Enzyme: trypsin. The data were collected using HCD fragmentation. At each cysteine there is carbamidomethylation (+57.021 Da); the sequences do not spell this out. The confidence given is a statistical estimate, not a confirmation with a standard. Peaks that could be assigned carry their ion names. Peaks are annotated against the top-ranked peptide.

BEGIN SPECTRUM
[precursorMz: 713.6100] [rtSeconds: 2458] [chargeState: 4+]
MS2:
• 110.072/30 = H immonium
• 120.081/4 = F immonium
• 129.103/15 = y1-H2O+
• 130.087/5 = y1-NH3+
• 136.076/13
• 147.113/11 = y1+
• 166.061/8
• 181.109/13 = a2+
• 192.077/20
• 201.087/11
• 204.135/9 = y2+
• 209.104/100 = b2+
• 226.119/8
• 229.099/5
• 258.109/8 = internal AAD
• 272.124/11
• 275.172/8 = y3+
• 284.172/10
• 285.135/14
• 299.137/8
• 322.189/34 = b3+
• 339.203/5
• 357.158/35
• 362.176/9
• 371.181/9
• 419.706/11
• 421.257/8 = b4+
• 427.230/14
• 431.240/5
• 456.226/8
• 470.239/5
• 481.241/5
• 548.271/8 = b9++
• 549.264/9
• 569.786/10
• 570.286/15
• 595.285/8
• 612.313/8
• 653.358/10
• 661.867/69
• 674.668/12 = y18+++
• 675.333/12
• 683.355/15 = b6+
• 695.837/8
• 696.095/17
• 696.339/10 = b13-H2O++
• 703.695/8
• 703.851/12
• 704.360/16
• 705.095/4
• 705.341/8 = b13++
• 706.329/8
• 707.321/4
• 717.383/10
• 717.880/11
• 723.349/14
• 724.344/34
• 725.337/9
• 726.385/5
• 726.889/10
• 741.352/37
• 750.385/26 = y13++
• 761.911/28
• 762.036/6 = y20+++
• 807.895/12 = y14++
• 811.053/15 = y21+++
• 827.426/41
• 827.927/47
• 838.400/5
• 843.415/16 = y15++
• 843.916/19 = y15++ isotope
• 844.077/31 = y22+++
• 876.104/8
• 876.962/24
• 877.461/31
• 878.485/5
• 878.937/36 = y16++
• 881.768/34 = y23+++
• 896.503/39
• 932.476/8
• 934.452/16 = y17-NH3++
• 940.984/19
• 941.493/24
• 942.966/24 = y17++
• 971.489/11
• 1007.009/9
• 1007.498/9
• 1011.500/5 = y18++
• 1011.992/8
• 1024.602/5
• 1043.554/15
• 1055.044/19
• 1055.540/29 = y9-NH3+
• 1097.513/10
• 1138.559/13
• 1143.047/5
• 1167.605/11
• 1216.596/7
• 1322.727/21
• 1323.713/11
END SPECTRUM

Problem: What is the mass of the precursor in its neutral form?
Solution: Mass (neutral) 2850.411 Da, computed as (m/z − 1.00728) × 4.

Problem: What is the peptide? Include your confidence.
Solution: AHIVFDFHQAADGIQEQQRQEQAGK (good)

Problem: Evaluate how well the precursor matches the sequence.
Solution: The mass error is +10.9 ppm, as the calculated m/z is 713.6022.

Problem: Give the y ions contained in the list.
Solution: y1, y2, y3, y13, y14, y15, y16, y17, y18, y20, y21, y22 and y23.